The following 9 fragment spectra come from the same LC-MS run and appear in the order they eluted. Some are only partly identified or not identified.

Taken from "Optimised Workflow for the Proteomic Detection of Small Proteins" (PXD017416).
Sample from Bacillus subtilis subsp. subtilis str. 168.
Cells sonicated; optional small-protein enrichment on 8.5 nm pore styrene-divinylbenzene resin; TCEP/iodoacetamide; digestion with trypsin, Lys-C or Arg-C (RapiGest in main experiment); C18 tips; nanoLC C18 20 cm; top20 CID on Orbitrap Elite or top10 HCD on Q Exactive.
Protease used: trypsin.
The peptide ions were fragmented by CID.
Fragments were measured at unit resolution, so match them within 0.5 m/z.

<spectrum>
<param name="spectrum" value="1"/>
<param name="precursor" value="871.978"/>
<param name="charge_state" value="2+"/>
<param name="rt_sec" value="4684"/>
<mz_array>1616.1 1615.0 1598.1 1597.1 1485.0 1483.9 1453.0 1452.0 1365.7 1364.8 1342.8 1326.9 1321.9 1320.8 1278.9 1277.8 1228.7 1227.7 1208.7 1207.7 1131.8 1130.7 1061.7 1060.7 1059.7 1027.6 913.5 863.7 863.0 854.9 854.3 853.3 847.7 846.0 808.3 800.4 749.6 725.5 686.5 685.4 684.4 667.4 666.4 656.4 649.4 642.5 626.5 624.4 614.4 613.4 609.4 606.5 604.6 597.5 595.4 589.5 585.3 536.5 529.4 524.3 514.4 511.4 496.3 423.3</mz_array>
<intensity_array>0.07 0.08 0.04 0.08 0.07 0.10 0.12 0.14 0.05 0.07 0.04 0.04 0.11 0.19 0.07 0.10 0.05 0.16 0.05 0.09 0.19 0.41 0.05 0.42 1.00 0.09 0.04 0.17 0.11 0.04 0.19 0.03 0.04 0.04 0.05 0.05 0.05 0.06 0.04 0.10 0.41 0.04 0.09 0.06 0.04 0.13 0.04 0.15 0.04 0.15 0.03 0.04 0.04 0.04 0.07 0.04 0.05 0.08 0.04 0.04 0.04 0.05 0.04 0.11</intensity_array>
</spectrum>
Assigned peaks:
y3 +YIK 423.3
y4 +I 536.5
y6 +NV 749.6
y9 +PVN 1059.7
y10 +A 1130.7
y11 +F 1277.8
y12 +S 1364.8
y13 +S 1452.0
y14 +Y 1615.0
b5 613.4
b6 +A 684.4
b11 1207.7
b12 +I 1320.8
b13 +Y 1483.9
b5-H2O 595.4
b6-H2O 666.4
a5 585.3
a6 656.4
precursor-H2O(2+) 863.0
b5 M+1 614.4
b6 M+1 685.4
y9 M+1 1060.7
y10 M+1 1131.8
b11 M+1 1208.7
y11 M+1 1278.9
b12 M+1 1321.9
y12 M+1 1365.7
y13 M+1 1453.0
b13 M+1 1485.0
y14 M+1 1616.1
Putative peptide: KYSSFAPVNNVIYIK
Est. probability: 0.99
Mods: none; Molecular formula: C83H127N19O22; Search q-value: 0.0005; Taxon: Bacillus subtilis; Residues whose order the peaks leave open: P7-N9, N10-V11, I14-K15

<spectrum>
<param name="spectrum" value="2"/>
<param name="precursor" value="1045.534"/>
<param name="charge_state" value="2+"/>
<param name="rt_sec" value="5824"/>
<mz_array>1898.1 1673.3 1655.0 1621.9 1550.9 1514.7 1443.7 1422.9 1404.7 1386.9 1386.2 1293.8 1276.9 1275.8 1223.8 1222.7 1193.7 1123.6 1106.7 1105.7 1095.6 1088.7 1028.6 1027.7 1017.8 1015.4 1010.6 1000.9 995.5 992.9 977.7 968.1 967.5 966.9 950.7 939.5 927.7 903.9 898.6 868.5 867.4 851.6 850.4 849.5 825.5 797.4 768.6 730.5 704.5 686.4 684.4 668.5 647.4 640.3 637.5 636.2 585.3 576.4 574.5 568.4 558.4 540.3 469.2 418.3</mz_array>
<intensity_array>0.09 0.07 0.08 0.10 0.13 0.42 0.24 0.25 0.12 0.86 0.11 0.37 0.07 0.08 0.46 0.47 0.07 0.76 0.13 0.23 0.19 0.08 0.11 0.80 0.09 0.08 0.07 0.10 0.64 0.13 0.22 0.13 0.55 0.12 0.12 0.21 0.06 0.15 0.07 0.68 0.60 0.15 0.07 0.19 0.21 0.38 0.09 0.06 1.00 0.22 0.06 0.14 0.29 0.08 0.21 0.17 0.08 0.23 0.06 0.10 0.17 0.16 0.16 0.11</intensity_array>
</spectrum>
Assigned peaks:
y4 418.3
y6 +GT 576.4
y7 +A 647.4
y8 +G 704.5
y9 +Y 867.4
y10 +Q 995.5
y11 +Q 1123.6
y12 +V 1222.7
y13 +A 1293.8
y14 +E 1422.9
y15 +Q 1550.9
y16 +A 1621.9
y18(2+) +NA 903.9
b4 469.2
b5 +A 540.3
b6 +Q 668.5
b7 +E 797.4
b8 +A 868.5
b9 +V 967.5
b10 +Q 1095.6
b12 +QY 1386.9
b13 +G 1443.7
b14 +A 1514.7
y6-H2O 558.4
y8-H2O 686.4
y9-H2O 849.5
y11-H2O 1105.7
y13-H2O 1275.8
y14-H2O 1404.7
b8-NH3 851.6
b19-H2O 1898.1
y11-H2O M+1 1106.7
y13-H2O M+1 1276.9
Putative peptide: [Carbamidomethyl]-LINAAQEAVQQYGAGTGSVR
Est. probability: 0.75

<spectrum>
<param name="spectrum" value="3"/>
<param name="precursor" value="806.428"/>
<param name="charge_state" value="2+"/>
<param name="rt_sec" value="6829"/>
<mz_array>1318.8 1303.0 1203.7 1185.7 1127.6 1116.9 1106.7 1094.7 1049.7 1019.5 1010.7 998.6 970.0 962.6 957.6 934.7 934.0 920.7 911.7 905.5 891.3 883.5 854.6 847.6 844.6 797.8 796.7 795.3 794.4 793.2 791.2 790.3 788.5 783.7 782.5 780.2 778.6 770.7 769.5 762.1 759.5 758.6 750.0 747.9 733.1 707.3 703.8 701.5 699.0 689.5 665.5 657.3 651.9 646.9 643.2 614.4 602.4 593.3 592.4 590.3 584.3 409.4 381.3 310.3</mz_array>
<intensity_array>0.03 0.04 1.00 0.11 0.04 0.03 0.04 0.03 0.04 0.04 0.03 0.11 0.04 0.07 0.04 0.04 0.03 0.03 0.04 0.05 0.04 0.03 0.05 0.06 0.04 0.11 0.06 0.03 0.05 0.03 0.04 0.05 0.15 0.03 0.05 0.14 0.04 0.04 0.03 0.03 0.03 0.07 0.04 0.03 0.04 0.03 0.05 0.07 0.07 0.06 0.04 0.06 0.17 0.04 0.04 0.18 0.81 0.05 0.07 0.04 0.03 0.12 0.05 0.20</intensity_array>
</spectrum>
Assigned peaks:
y5 614.4
y6 +S 701.5
y7 +G 758.6
y8 +F 905.5
y9 +G 962.6
y10 +S 1049.7
y11 +G 1106.7
y12 +P 1203.7
y12(2+) 602.4
y13(2+) +V 651.9
b3 +[Delta:H(2)C(2)]-VAI 310.3
b4 +V 409.4
b9 854.6
b10 +G 911.7
b11 +S 998.6
y12-H2O 1185.7
b8-H2O 689.5
a4 381.3
precursor-H2O(2+) 797.8
y7 M+1 759.5
Putative peptide: [Delta:H(2)C(2)]-VAIVPGSGFGSPENVR
Est. probability: 0.85
Mods: an acetaldehyde adduct on the N-terminus; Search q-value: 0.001; Taxon: Bacillus subtilis; Residues whose order the peaks leave open: V1-I3, P12-R16

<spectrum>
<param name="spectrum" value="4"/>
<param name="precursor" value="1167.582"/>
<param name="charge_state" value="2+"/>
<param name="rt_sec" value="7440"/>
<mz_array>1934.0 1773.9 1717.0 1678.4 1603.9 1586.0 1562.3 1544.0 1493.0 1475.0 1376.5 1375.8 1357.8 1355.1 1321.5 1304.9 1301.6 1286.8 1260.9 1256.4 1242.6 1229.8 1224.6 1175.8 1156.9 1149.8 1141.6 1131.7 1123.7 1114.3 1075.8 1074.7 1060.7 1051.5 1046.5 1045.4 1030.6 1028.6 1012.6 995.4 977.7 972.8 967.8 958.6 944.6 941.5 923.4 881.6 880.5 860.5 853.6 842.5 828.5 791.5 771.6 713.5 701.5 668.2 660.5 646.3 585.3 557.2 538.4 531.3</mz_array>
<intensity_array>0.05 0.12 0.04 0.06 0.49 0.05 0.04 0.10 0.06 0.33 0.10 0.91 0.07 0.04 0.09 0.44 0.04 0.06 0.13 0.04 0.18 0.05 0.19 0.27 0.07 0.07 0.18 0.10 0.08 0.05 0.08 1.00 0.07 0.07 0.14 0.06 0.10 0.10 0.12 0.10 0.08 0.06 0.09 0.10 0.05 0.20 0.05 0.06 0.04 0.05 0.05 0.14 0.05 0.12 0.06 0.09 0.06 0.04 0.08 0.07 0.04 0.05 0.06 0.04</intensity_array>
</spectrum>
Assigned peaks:
y6 660.5
y7 +M 791.5
y9 +SV 977.7
y10 +P 1074.7
y11 +T 1175.8
y12 +E 1304.9
y13 +A 1375.8
y14 +V 1475.0
y15 +E 1603.9
y16 +I 1717.0
y17 +G 1773.9
y18(2+) +C[Carbamidomethyl] 967.8
y20(2+) +N[Deamidated]A 1060.7
b8 860.5
b10 +VA 1030.6
b12 +ET 1260.9
b15 +PSV 1544.0
y5-H2O 585.3
y12-H2O 1286.8
y15-H2O 1586.0
y18-H2O(2+) 958.6
b7-H2O 713.5
b8-H2O 842.5
b9-H2O 941.5
b10-H2O 1012.6
b11-H2O 1141.6
b12-H2O 1242.6
y10 M+1 1075.8
Putative peptide: TLN[Deamidated]AC[Carbamidomethyl]GIEVAETPSVMGETLIK
Est. probability: 0.95
Mods: deamidation on N3 and carbamidomethylation on C5; Molecular formula: C99H168N24O36S2; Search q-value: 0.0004; Taxon: Bacillus subtilis; Residues whose order the peaks leave open: T1-L2, N3-A4, S14-V15, G17-K22

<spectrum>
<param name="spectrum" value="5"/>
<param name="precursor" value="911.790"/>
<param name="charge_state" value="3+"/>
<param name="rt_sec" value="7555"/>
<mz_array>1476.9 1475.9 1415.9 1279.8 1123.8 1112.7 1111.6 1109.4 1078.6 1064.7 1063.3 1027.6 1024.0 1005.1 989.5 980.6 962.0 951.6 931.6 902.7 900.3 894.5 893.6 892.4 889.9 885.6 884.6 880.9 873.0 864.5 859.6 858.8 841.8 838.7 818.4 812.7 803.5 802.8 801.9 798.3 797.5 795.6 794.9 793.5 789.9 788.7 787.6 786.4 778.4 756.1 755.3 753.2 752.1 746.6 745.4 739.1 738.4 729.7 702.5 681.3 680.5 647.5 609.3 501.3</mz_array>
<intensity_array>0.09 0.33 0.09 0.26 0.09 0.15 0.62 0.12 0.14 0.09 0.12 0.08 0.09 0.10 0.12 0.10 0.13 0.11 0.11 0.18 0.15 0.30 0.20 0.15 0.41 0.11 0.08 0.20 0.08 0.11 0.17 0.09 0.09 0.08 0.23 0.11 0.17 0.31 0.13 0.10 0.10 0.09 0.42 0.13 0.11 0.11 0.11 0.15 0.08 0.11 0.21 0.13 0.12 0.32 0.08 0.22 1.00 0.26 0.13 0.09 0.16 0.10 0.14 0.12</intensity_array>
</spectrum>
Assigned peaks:
y5 609.3
y6 +A 680.5
y7 +I 793.5
y8 +A 864.5
y9 +S 951.6
y10 +C[Carbamidomethyl] 1111.6
b6 738.4
b8 +QN 980.6
b11(2+) +PDT 647.5
b13(2+) +DT 755.3
b15(2+) +IC[Carbamidomethyl] 892.4
b18(2+) +SAI 1027.6
b19(2+) +A 1063.3
b13-H2O(2+) 746.6
y6 M+1 681.3
y10 M+1 1112.7
Putative peptide: [Carbamidomethyl]-ILIFGHQNPDTDTIC[Carbamidomethyl]SAIAYADLK
Est. probability: 0.30
Other possibilities: ILIFGH[Carbamidomethyl]QNPDTDTIC[Carbamidomethyl]SAIAYADLK [0.05]
Too few site-determining ions to place the modification firmly.

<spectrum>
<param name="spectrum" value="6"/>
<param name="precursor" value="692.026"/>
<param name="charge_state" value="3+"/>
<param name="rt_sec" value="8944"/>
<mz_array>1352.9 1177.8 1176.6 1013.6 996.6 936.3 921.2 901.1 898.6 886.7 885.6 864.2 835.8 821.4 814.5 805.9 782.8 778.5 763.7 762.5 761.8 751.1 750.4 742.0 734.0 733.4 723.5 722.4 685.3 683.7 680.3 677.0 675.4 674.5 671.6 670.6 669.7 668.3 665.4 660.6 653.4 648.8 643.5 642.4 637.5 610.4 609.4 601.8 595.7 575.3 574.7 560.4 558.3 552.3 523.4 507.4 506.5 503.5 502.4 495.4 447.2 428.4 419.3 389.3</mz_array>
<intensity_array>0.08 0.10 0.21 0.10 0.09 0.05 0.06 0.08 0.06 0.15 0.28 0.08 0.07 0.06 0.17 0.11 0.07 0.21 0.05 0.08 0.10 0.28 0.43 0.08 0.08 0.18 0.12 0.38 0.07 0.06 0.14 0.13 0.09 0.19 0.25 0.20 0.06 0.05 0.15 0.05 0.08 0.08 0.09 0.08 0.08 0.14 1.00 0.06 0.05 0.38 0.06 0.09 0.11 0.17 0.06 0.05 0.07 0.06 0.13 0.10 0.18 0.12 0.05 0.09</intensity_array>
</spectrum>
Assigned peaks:
y4 495.4
y5 +G 552.3
y6 +G 609.4
y7 +L 722.4
y9 +QY 1013.6
y10 +Y 1176.6
y13(2+) +IPL 750.4
y14(2+) +Q 814.5
b4 447.2
b5 +Q 575.3
b8 +IPL 898.6
b11(2+) +YQY 677.0
b12(2+) +L 733.4
b13(2+) +G 761.8
b15(2+) +GF 864.2
b16(2+) +N 921.2
b5-NH3 558.3
a4 419.3
y6 M+1 610.4
y7 M+1 723.5
Putative peptide: ADFLQIPLYQYLGGFNSK
Est. probability: 0.99
Mods: none; Molecular formula: C99H144N22O27; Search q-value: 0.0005; Taxon: Bacillus subtilis; Residues whose order the peaks leave open: A1-L4, I6-L8, Q10-Y11, S17-K18

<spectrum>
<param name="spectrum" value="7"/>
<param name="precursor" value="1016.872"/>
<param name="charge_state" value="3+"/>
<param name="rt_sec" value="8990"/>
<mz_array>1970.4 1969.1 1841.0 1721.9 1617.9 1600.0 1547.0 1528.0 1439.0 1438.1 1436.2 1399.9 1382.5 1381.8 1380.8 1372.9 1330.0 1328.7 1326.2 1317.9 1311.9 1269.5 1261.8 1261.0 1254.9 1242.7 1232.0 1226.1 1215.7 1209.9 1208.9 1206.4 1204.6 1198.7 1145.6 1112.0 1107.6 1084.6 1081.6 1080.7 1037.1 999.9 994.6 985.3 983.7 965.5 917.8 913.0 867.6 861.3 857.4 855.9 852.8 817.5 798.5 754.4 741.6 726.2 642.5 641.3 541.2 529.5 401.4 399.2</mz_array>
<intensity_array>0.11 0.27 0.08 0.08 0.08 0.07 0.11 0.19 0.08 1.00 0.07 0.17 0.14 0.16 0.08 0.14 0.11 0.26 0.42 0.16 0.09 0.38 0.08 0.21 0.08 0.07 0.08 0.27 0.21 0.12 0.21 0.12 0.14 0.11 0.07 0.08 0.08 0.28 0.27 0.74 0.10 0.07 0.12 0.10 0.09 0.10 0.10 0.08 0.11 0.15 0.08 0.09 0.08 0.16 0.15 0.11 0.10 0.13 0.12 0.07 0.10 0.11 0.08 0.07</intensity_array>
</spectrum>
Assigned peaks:
y3 +LLR 401.4
y4 +Q 529.5
y5 +L 642.5
y6 +V 741.6
y8 +QN 983.7
y9 +P 1080.7
y9(2+) 541.2
y10 +Q 1208.9
y12(2+) +NQ 726.2
y15(2+) +AQA 861.3
y16(2+) +L 917.8
y22(2+) 1226.1
y23(2+) +S 1269.5
y24(2+) +L 1326.2
y25(2+) +I 1382.5
b3 +[Carbamidomethyl]-NNI 399.2
b7 798.5
b10 +SQA 1084.6
b11 +M 1215.7
b12 +L 1328.7
b13 +A 1399.9
b14 +Q 1528.0
b17 +ANQ 1841.0
b18 +Q 1969.1
b18(2+) 985.3
b26(2+) 1438.1
b8-H2O 867.6
b11-NH3 1198.7
b21-H2O(2+) 1145.6
b23(2+) or y23-NH3(2+) 1261.0
y9 M+1 1081.6
y10 M+1 1209.9
Putative peptide: [Carbamidomethyl]-NNILSQASQAMLAQANQQPQNVLQLLR
Est. probability: 0.85
Mods: carbamidomethylation on the N-terminus; Molecular formula: C128H218N42O42S; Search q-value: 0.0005; Taxon: Bacillus subtilis; Residues whose order the peaks leave open: N1-N2, Q6-A7, S8-A10, N16-Q17, Q20-N21

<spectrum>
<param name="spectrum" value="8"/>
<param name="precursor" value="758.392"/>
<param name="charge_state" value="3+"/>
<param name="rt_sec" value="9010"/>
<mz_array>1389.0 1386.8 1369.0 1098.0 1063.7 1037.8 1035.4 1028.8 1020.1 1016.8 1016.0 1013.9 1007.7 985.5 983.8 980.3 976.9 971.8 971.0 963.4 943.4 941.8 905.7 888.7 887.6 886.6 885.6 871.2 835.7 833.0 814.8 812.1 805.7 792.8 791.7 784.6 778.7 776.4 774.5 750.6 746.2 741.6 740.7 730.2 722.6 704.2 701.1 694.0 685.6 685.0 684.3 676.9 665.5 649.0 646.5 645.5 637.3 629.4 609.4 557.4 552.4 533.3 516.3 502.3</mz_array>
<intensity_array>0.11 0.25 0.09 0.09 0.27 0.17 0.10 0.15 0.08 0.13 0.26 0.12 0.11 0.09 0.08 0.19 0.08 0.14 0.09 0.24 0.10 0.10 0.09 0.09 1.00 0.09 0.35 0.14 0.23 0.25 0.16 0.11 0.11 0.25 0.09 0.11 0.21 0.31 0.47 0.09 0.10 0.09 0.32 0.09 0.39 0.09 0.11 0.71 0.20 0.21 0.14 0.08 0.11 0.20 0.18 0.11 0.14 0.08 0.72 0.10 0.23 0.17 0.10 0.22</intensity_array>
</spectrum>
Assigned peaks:
y5 552.4
y6 +G 609.4
y7 +L 722.6
y8 +Y 885.6
y11(2+) +LYQ 645.5
y12 +P 1386.8
y12(2+) 694.0
y13(2+) +I 750.6
y14(2+) +Q 814.8
y15(2+) +L 871.2
y18(2+) +ADF 1037.8
b5 533.3
b6 +L 646.5
b7 +Q 774.5
b8 +I 887.6
b13(2+) 776.4
b14(2+) +L 833.0
y8 M+1 886.6
b8 M+1 888.7
Putative peptide: [Carbamidomethyl]-AAADFLQIPLYQYLGGFNSK
Est. probability: 0.55

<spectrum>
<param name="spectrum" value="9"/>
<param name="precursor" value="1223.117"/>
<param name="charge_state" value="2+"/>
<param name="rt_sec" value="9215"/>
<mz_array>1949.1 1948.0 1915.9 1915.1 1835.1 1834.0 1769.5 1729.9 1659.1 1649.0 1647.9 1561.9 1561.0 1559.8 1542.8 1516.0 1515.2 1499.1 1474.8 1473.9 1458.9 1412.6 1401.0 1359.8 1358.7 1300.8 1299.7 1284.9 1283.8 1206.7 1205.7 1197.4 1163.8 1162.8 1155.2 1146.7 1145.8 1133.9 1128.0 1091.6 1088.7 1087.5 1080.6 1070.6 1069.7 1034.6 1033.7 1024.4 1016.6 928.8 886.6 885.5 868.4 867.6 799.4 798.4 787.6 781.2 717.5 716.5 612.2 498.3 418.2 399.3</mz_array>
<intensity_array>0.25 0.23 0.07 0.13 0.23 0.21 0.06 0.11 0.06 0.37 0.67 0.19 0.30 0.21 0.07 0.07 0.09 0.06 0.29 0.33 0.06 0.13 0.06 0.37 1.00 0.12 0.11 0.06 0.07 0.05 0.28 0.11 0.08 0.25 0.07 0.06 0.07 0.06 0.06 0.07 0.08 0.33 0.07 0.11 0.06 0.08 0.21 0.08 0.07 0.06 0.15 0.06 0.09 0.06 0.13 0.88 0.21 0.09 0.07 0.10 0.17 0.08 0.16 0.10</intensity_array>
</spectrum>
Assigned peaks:
y4 418.2
y7 +NAL 716.5
y8 +A 787.6
y9 +V 886.6
y10 +F 1033.7
y11 +E 1162.8
y13 +PV 1358.7
y14 +D 1473.9
y15 +S 1561.0
y15(2+) 781.2
y16 +S 1647.9
y17 +W 1834.0
y18 +N 1948.0
y19(2+) +V 1024.4
y20(2+) +I 1080.6
b3 +[Carbamidomethyl]-IDI 399.3
b4 +V 498.3
b5 +N 612.2
b6 +W 798.4
b7 +S 885.5
b9 +SD 1087.5
b11 +PV 1283.8
b12 +E 1412.6
b13 +F 1559.8
b14 +V 1659.1
b15 +A 1729.9
b17 +NA 1915.1
y10-NH3 1016.6
y11-NH3 1145.8
b7-H2O 867.6
b7-NH3 868.4
b9-H2O 1069.7
b9-NH3 1070.6
b6 M+1 799.4
y10 M+1 1034.6
y11-NH3 M+1 1146.7
y11 M+1 1163.8
b11 M+1 1284.9
y13 M+1 1359.8
y14 M+1 1474.8
y15 M+1 1561.9
y16 M+1 1649.0
y17 M+1 1835.1
b17 M+1 1915.9
y18 M+1 1949.1
Putative peptide: [Carbamidomethyl]-IDIVNWSSDPVEFVANALSPSK
Est. probability: 0.70